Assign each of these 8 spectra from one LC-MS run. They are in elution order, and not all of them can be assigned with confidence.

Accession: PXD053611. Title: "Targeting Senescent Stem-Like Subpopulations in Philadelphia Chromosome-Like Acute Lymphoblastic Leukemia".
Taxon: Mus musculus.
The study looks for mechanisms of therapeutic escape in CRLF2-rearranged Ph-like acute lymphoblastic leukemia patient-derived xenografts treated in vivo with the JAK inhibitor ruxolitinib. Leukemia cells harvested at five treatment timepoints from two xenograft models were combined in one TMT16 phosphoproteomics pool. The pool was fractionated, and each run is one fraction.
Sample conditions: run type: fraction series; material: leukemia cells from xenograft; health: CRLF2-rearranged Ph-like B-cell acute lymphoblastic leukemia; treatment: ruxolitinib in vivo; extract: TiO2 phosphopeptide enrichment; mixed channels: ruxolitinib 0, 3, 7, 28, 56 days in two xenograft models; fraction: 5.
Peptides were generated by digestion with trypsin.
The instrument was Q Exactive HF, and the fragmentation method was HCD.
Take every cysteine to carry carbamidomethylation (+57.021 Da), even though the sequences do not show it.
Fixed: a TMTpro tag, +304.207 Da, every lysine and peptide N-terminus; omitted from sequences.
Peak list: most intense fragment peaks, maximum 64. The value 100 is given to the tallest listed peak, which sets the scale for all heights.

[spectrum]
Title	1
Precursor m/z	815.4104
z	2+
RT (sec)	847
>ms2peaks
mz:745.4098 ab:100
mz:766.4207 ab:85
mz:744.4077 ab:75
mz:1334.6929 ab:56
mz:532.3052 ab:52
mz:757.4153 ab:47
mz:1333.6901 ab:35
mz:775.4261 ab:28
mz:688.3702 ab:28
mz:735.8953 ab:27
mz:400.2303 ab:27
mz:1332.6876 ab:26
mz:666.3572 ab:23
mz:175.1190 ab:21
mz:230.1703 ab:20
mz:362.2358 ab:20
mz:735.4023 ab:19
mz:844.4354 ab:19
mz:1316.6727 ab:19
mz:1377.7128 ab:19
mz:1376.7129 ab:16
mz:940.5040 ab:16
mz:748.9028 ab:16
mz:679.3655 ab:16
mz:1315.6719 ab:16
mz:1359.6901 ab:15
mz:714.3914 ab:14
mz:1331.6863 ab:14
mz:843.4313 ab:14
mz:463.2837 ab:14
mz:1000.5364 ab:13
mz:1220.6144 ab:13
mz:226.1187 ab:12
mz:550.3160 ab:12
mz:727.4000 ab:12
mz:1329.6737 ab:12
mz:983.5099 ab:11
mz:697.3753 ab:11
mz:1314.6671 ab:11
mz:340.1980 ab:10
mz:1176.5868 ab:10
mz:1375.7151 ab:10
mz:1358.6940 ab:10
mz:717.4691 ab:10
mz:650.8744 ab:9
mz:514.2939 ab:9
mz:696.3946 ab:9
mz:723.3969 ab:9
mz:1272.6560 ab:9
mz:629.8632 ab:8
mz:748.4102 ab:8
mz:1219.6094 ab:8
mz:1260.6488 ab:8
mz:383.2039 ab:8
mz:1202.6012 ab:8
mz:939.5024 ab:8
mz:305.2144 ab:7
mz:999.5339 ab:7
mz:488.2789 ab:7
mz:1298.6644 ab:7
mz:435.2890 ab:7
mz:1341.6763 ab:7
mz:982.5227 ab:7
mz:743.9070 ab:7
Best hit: GTS[Phospho]PSSATRPQR via the M+1 peak
Certainty: tentative
Runners-up: GTSPS[Phospho]SATRPQR via the M+1 peak - doubtful; GTSPSSAT[Phospho]RPQR via the M+1 peak - doubtful; GTSPSS[Phospho]ATRPQR via the M+1 peak - doubtful
Labelled peaks, taking the likeliest candidate: [(175.1190, "y1"), (305.2144, "cleaved tag"), (362.2358, "b1"), (383.2039, "y3-17"), (400.2303, "y3"), (435.2890, "a2"), (463.2837, "b2"), (532.3052, "b3-98"), (999.5339, "y9"), (1000.5364, "y9 M+1")]

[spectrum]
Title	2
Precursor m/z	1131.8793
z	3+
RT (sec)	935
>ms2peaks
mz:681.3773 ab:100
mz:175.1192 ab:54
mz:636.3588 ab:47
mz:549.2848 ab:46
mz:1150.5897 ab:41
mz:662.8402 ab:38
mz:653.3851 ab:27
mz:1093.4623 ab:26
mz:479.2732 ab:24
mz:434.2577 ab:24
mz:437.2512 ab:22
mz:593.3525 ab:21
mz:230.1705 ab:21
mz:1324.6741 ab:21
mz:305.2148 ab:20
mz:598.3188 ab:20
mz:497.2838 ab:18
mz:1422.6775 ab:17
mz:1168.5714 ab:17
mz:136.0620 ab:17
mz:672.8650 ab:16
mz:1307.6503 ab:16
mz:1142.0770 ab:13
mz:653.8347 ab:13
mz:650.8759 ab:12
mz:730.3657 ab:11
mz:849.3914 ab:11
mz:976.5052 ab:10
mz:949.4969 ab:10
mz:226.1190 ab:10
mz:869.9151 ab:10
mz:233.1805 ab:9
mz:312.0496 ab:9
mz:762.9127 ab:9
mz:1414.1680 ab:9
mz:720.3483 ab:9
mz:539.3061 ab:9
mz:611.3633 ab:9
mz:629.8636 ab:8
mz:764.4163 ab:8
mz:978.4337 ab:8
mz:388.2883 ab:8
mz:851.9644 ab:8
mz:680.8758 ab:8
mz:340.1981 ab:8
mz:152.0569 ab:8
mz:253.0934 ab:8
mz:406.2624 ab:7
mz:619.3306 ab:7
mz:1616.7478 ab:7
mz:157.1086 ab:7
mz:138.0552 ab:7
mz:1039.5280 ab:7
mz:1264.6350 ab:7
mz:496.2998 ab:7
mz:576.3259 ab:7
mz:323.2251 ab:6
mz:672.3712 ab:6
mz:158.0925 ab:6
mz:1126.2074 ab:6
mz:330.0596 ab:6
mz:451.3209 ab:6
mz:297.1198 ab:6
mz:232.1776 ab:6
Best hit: EDGNEEDKENQGDETQGQQPPQRR via the M+1 peak
Certainty: fairly confident
Bonds covered: 11 of 23; Source protein: Y-box-binding protein 1 (Ybx1, P62960); Protein positions: 255-278; Order taken from the database: G3-N4, K8-E9, N10-D13, T15-Q19, P20-R23
Labelled peaks: [(157.1086, "y1-18"), (158.0925, "y1-17"), (175.1192, "y1"), (226.1190, "internal QP"), (305.2148, "cleaved tag"), (406.2624, "a1"), (434.2577, "b1"), (479.2732, "internal PPQR"), (539.3061, "y4-17"), (549.2848, "b2"), (598.3188, "y10^2"), (636.3588, "y5-17"), (653.3851, "y5"), (653.8347, "y11-18^2"), (662.8402, "y11^2"), (720.3483, "b4"), (764.4163, "y6-17"), (849.3914, "b5"), (869.9151, "y15^2"), (949.4969, "y8-17"), (978.4337, "b6"), (1093.4623, "b7"), (1142.0770, "y17-17^2"), (1150.5897, "y17^2"), (1307.6503, "y11-17"), (1324.6741, "y11"), (1414.1680, "y22-17^2"), (1422.6775, "y22^2")]

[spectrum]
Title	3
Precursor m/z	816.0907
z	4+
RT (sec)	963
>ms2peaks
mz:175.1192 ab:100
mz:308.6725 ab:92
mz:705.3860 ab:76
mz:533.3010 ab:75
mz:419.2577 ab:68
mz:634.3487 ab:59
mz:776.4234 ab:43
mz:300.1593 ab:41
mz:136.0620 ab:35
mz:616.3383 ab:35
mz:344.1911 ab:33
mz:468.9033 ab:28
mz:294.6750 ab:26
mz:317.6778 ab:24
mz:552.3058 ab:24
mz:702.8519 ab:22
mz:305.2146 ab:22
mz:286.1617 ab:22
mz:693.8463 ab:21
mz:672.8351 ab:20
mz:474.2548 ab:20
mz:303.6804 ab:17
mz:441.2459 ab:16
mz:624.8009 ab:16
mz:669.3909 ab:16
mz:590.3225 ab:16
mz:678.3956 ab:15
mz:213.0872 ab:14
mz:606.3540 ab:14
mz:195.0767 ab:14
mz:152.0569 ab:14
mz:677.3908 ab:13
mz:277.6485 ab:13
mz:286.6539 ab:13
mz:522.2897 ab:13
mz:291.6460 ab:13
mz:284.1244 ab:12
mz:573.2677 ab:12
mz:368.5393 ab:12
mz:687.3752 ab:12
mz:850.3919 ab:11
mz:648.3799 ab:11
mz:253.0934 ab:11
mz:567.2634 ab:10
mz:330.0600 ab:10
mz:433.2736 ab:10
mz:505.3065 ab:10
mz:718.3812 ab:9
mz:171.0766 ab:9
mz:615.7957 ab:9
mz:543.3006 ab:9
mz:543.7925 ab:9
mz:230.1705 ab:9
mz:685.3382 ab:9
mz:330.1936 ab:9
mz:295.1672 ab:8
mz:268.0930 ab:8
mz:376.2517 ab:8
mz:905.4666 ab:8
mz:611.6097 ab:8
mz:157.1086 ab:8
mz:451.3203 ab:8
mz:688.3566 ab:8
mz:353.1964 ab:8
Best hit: NNTAADT[Phospho]EDEES[Phospho]DGEDRGGGTSGSLRR via the M+1 peak
Certainty: leaning
Labelled peaks: [(157.1086, "y1-18"), (175.1192, "y1"), (305.2146, "cleaved tag"), (368.5393, "y11^3"), (419.2577, "b1"), (468.9033, "y14^3"), (474.2548, "y10^2"), (505.3065, "a2"), (533.3010, "b2"), (543.3006, "y11-18^2"), (543.7925, "y11-17^2"), (552.3058, "y11^2"), (606.3540, "a3"), (616.3383, "b3-18"), (634.3487, "b3"), (677.3908, "a4"), (678.3956, "a4 M+1"), (687.3752, "b4-18"), (688.3566, "b4-17"), (693.8463, "y14-18^2"), (702.8519, "y14^2"), (705.3860, "b4"), (776.4234, "b5")]

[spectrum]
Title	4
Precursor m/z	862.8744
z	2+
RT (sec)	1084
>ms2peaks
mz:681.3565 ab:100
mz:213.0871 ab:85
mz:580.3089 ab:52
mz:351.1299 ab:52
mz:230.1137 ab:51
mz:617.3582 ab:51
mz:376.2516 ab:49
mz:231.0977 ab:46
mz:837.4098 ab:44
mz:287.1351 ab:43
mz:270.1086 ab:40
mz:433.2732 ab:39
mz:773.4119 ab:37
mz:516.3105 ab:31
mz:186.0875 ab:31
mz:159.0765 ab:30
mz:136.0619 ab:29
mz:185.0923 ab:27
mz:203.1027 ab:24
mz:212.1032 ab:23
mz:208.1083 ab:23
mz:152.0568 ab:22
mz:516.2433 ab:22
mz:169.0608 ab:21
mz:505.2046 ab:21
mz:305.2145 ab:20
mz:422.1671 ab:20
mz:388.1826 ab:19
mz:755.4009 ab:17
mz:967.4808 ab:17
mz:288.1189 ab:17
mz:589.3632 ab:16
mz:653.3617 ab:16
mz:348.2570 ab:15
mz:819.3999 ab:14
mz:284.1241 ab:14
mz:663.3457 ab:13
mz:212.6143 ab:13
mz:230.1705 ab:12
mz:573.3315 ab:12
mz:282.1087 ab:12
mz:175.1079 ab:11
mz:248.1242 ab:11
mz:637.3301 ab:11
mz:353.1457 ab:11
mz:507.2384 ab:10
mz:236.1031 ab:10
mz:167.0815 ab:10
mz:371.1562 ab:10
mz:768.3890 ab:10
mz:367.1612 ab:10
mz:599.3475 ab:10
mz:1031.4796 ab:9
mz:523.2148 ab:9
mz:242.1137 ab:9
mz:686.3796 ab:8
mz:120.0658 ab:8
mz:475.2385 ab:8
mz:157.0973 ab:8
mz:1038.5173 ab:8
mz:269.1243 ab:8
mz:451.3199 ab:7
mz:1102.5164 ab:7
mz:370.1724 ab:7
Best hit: AGM[Oxidation]TSS[Phospho]PDATTGQT
Certainty: fairly confident
Bonds covered: 8 of 13; Order taken from the database: S6-A9, T10-G12
Labelled peaks: [(120.0658, "y1"), (230.1137, "y2-18"), (231.0977, "y2-17"), (248.1242, "y2"), (284.1241, "internal PDA"), (287.1351, "y3-18"), (288.1189, "y3-17"), (305.2145, "cleaved tag"), (348.2570, "a1"), (376.2516, "b1"), (388.1826, "y4-18"), (433.2732, "b2"), (507.2384, "y5"), (516.3105, "b3-64"), (580.3089, "b3"), (617.3582, "b4-64"), (653.3617, "a4"), (663.3457, "b4-18"), (681.3565, "b4"), (768.3890, "b5"), (837.4098, "b6-98")]

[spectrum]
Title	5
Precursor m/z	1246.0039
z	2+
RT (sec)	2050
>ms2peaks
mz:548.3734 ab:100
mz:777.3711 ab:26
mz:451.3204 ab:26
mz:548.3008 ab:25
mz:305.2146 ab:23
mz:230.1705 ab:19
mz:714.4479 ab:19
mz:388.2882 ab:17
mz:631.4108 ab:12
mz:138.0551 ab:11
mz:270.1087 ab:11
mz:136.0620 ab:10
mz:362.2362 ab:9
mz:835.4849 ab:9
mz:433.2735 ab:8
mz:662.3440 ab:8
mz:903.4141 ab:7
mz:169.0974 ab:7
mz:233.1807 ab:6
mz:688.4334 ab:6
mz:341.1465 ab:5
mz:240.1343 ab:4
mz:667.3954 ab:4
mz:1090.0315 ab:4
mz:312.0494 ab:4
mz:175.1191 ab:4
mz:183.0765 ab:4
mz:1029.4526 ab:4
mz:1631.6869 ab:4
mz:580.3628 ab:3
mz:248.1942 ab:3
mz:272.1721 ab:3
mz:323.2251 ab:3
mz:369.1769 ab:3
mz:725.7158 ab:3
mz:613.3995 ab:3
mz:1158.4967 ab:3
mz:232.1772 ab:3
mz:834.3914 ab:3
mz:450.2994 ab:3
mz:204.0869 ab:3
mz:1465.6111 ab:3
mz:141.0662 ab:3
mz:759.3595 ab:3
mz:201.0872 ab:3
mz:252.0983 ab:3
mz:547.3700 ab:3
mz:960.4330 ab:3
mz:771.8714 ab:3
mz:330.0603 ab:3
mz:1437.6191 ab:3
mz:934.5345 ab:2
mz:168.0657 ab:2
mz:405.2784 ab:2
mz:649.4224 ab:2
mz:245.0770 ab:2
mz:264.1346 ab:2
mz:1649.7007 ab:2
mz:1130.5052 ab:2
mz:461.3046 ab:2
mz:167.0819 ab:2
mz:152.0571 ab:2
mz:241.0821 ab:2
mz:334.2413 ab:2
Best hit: GADNDGS[Phospho]GSESGY[Phospho]TT[Phospho]PK
Certainty: doubtful
Runners-up: GADNDGS[Phospho]GSESGY[Phospho]T[Phospho]TPK - doubtful; GADNDGS[Phospho]GSESGYT[Phospho]T[Phospho]PK - doubtful; GADNDGS[Phospho]GS[Phospho]ES[Phospho]GYTTPK - doubtful
Labelled peaks, taking the likeliest candidate: [(305.2146, "cleaved tag"), (334.2413, "a1"), (362.2362, "b1"), (405.2784, "a2"), (433.2735, "b2"), (451.3204, "y1"), (548.3008, "b3"), (548.3734, "y2"), (631.4108, "y3-98"), (662.3440, "b4"), (759.3595, "b5-18"), (777.3711, "b5"), (834.3914, "b6"), (903.4141, "b7-98"), (960.4330, "b8-98")]

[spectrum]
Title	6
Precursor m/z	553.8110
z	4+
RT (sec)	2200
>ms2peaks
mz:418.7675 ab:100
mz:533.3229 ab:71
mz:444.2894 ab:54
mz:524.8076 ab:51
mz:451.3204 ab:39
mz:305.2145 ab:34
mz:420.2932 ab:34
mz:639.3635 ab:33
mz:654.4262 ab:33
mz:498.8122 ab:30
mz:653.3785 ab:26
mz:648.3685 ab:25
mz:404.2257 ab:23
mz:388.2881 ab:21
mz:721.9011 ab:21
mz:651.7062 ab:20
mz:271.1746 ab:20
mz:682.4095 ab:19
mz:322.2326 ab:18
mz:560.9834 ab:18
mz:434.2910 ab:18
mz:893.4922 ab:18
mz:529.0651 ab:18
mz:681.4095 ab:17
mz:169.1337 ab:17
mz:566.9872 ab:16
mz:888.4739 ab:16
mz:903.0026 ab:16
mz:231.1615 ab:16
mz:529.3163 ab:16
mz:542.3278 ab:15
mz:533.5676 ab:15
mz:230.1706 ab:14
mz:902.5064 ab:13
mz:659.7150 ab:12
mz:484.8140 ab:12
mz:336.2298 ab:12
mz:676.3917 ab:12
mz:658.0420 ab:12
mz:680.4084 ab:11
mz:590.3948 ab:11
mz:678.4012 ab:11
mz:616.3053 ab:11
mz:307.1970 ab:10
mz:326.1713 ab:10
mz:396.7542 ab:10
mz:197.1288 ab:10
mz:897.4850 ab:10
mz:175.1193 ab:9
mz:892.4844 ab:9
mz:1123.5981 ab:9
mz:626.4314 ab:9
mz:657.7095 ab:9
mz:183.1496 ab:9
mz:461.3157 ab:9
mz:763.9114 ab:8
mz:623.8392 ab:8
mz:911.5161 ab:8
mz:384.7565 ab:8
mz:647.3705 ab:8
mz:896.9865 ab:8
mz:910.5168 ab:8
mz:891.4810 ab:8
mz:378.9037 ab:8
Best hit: RPLPVES[Phospho]PDTQRK via the M+1 peak
Certainty: fairly confident
Bonds covered: 8 of 12; Source protein: Krueppel-like factor 3 (Klf3, Q60980); Protein positions: 243-255; Order taken from the database: P2-L3, P8-D9, T10-R12
Labelled peaks: [(169.1337, "internal PV-28"), (197.1288, "internal PV"), (231.1615, "b1^2"), (271.1746, "b2-17^2"), (305.2145, "cleaved tag"), (326.1713, "internal PVE"), (336.2298, "b3^2"), (384.7565, "b4^2"), (418.7675, "y4^2"), (434.2910, "b5^2"), (451.3204, "y1"), (461.3157, "b1"), (498.8122, "b6^2"), (524.8076, "y6^2"), (529.0651, "precursor-98^4"), (529.3163, "precursor-98^4 M+1"), (533.3229, "b7-98^2"), (590.3948, "y2-17"), (623.8392, "y8-98^2"), (639.3635, "b9-98^2"), (654.4262, "b3-17"), (721.9011, "y10-98^2")]

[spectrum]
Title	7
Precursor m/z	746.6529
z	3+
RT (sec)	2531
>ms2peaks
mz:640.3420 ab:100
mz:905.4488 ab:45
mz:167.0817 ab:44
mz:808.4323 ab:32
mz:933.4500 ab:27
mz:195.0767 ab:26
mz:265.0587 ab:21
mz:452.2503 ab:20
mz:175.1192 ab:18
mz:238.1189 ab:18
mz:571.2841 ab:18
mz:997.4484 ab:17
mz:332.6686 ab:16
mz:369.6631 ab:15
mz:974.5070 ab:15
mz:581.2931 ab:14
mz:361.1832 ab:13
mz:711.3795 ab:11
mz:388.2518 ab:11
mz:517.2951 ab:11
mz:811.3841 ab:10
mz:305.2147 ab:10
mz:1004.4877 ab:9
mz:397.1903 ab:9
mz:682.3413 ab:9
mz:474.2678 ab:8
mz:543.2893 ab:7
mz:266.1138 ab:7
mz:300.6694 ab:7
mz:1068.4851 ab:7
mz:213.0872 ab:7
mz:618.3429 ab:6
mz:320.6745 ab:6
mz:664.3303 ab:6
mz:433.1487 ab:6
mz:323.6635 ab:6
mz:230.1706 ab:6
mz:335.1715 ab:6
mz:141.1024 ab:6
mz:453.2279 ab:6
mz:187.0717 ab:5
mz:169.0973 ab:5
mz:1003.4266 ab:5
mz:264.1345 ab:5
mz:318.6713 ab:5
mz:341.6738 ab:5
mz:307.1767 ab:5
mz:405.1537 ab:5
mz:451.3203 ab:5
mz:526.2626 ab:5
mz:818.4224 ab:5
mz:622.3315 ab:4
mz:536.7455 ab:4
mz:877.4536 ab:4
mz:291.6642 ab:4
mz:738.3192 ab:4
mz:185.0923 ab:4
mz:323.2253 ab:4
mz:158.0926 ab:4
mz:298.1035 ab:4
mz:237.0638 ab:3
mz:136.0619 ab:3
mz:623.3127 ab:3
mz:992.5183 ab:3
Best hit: MEAEVDS[Phospho]PSPAPS[Phospho]LGER via the M+2 peak
Certainty: leaning
Runners-up: MEAEVDSPS[Phospho]PAPS[Phospho]LGER via the M+2 peak - doubtful
Source protein: Chromodomain helicase DNA binding protein 3 (Chd3, B1AR17); Protein positions: 1645-1661
Labelled peaks, taking the likeliest candidate: [(158.0926, "y1-17"), (175.1192, "y1"), (305.2147, "cleaved tag"), (320.6745, "y6-98^2"), (361.1832, "y3"), (369.6631, "y6^2"), (433.1487, "internal PAPS[Phospho]"), (474.2678, "y4"), (536.7455, "y10-18^2"), (543.2893, "y5-98"), (640.3420, "y6-98"), (711.3795, "y7-98"), (738.3192, "y6"), (808.4323, "y8-98"), (992.5183, "y10-98")]

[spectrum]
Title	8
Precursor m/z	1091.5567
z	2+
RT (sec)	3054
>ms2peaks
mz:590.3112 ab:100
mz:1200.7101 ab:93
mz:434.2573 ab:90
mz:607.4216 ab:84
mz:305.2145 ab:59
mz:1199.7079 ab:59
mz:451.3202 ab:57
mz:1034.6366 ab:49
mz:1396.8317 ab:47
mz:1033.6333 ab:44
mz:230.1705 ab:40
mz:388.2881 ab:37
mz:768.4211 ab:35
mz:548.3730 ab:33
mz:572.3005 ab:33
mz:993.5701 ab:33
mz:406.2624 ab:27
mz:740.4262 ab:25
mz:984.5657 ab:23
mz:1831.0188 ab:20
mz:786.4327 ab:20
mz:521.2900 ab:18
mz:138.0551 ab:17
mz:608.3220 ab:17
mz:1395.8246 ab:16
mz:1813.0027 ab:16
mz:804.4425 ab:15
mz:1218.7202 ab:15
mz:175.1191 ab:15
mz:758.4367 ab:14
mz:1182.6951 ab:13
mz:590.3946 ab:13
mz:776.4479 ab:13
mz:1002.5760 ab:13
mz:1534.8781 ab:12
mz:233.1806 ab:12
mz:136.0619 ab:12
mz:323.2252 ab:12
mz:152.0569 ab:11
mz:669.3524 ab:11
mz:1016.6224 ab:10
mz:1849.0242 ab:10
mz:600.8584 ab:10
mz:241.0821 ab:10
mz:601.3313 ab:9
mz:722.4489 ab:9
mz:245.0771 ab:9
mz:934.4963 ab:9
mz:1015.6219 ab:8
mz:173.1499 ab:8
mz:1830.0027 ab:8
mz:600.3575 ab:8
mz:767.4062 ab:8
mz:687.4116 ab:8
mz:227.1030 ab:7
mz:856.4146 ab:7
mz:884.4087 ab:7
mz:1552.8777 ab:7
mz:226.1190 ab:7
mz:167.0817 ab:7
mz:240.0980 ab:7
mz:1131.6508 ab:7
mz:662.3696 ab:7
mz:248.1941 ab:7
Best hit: ESS[Phospho]PVPS[Phospho]PTLDRK via the M+1 peak
Certainty: fairly confident
Bonds covered: 7 of 12; Source protein: Spectrin beta chain, non-erythrocytic 1 (Sptbn1, Q62261); Protein positions: 2162-2174; Order taken from the database: S3-V5, P6-S7, P8-L10
Labelled peaks: [(305.2145, "cleaved tag"), (406.2624, "a1"), (434.2573, "b1"), (451.3202, "y1"), (521.2900, "b2"), (590.3112, "b3-98"), (590.3946, "y2-17"), (600.3575, "y8-98^2"), (600.8584, "y8-98^2 M+1"), (607.4216, "y2"), (722.4489, "y3"), (786.4327, "b5-98"), (856.4146, "a5"), (884.4087, "b5"), (1015.6219, "y6-18"), (1016.6224, "y6-18 M+1"), (1033.6333, "y6"), (1034.6366, "y6 M+1"), (1199.7079, "y8-98"), (1200.7101, "y8-98 M+1"), (1395.8246, "y10-98"), (1396.8317, "y10-98 M+1")]